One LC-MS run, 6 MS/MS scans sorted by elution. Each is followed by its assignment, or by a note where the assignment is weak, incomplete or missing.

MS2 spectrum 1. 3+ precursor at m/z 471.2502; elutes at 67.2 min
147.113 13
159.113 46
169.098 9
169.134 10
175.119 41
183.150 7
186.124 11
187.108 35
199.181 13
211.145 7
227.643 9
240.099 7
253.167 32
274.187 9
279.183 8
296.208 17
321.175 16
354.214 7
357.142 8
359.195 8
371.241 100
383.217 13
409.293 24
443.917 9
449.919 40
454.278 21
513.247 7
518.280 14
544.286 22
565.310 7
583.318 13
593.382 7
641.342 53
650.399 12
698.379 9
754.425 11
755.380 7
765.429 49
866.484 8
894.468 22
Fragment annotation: y_1 +R 175.119, y_2 +V 274.187, y_3 +P 371.241, y_3^2 186.124, y_4 +M(ox) 518.280, b_2 +(+26)-IR 296.208, b_3 +L 409.293, b_5 +PS 593.382, b_6 +G 650.399, b_7 +D 765.429, b_7^2 383.217, b_8 +E 894.468, y_3-NH3 354.214, y_4-CH4SO 454.278, y_5-CH4SO 583.318, b_2-NH3 279.183, prec-CH4SO^3 449.919, int LP-CO 183.150, int LP 211.145, int PSGD 357.142
Match: (+26)-IRLPSGDEM(ox)PVR (fairly confident)
Bond coverage: 9 of 11

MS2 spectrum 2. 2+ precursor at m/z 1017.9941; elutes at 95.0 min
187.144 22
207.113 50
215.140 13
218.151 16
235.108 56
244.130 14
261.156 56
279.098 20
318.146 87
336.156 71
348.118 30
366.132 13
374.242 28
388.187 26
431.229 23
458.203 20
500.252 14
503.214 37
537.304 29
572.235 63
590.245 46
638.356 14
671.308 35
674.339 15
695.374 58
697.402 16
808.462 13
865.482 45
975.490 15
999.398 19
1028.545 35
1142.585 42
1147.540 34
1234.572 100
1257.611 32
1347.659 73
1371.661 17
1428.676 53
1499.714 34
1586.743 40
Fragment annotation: y_2 +NK 261.156, y_3 +I 374.242, y_4 +Y 537.304, y_5 +T 638.356, y_6 +G 695.374, y_7 +L 808.462, y_8 +G 865.482, y_9 +Y 1028.545, y_10 +N 1142.585, y_11 +N(deam) 1257.611, y_12 +N 1371.661, y_13 +G 1428.676, y_14 +A 1499.714, y_15 +S 1586.743, b_2 +SF 235.108, b_3 +T 336.156, y_2-NH3 244.130, b_3-H2O 318.146, b_4-H2O 431.229, a_2 207.113, int TL-CO 187.144, int TL 215.140
Match: SFTLSAGNN(deam)NYGLGTYINK (fairly confident)
Bond coverage: 16 of 18

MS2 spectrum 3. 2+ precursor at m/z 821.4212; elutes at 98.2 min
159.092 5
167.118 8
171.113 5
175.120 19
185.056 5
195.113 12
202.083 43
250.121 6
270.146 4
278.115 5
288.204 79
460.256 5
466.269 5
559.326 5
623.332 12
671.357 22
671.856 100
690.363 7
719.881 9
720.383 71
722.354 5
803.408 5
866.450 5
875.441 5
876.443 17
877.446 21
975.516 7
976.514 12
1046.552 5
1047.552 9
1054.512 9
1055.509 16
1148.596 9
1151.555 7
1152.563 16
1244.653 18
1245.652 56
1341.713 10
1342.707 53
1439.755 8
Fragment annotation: y_1 +R 175.120, y_2 +I 288.204, y_4 +GD 460.256, y_5 +V 559.326, y_6 +M 690.363, y_7 +W 876.443, y_8 +V 975.516, y_9 +A 1046.552, y_11 +PT 1244.653, y_12 +P 1341.713, y_12^2 671.357, y_13^2 +P 719.881, b_2 +SN 202.083, b_2-NH3 185.056, int PTA 270.146, int PPTAV 466.269, immonium W 159.092, y_12^2 iso1 671.856, y_13^2 iso1 720.383, y_7 iso1 877.446, y_8 iso1 976.514, y_9 iso1 1047.552, y_11 iso1 1245.652, y_12 iso1 1342.707
Match: SNPPPTAVWMVGDIR via the M+2 peak (confident)
Bond coverage: 11 of 14

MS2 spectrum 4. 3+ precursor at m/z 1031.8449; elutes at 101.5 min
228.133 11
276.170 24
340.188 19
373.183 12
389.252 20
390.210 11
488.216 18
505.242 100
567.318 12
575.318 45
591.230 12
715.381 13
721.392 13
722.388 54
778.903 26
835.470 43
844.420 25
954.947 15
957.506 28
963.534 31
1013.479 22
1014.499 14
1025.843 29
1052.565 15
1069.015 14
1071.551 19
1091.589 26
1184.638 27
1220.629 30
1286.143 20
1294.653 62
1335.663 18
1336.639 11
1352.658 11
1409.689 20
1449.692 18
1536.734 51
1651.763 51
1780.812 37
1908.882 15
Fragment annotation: y_3 +LTR 389.252, y_5 +GE 575.318, y_6 +F 722.388, y_7 +L 835.470, y_8 +Q 963.534, y_9 +Q 1091.589, y_10 +E 1220.629, y_11 +D 1335.663, y_12 +N 1449.692, y_13 +S 1536.734, y_14 +N(deam) 1651.763, y_15 +E 1780.812, y_16 +K 1908.882, y_16^2 954.947, y_22^2 1294.653, b_2 +KF 276.170, b_3 +N 390.210, b_4 +D 505.242, b_6 +PI 715.381, b_7 +E 844.420, b_8 +I 957.506, b_9 +N 1071.551, b_10 +L 1184.638, b_12^2 +KE 721.392, b_13^2 +N(deam) 778.903, b_23^2 1352.658, y_22-NH3^2 1286.143, b_3-NH3 373.183, b_4-NH3 488.216, prec-NH3^3 1025.843, int IN 228.133, int PIE 340.188, int PIEIN 567.318
Match: KFNDPIEINLKEN(deam)SNDEQQLFGELTR via the M+1 peak (fairly confident)
Bond coverage: 20 of 25 | Protein match: 30K protein 24 (101735775, H9B457)

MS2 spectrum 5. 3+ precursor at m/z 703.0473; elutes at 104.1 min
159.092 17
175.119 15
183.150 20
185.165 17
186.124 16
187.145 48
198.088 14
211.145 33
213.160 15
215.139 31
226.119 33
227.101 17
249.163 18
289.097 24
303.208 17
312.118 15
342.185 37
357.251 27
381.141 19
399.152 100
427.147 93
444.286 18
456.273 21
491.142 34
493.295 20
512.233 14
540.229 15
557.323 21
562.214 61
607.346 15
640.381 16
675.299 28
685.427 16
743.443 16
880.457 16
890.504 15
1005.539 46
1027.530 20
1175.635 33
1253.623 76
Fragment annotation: y_3 +PIK 357.251, y_4 +S 444.286, y_5 +Y 607.346, y_7 +SW 880.457, y_8 +F 1027.530, y_10 +PE 1253.623, b_2 +LT 215.139, a_2 187.145, immonium W 159.092
Match: LTNGLGK(cam)IPEFSWYSPIK (doubtful)

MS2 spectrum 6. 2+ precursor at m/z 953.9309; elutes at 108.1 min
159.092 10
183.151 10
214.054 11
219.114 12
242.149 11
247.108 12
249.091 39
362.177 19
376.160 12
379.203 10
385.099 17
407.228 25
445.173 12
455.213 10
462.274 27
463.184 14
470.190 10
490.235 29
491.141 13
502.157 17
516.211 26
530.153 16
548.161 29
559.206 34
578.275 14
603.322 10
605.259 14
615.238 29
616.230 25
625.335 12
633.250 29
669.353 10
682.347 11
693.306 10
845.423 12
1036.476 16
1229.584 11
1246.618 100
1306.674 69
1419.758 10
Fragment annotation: y_4 578.275, y_5 +D 693.306, y_8 +TLE 1036.476, y_10 +PL 1246.618, b_4 491.141, b_5 +G 548.161, y_10-NH3 1229.584, b_5-H2O 530.153, int DDN(-nh3)G 385.099, immonium W 159.092
Match: YDDN(-nh3)GIPLTLEDNWMK (doubtful)

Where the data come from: The sample originates from Bombyx mori. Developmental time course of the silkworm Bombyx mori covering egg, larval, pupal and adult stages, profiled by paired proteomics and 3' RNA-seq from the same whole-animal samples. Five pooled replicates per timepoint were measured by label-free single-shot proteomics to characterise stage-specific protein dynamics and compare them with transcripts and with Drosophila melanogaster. The sample: material: whole animal; time: pupa, day 3 post-pupation; stage: pupa. The peptides result from digestion with trypsin. Mass spectrometer Orbitrap Exploris 480, fragmentation HCD.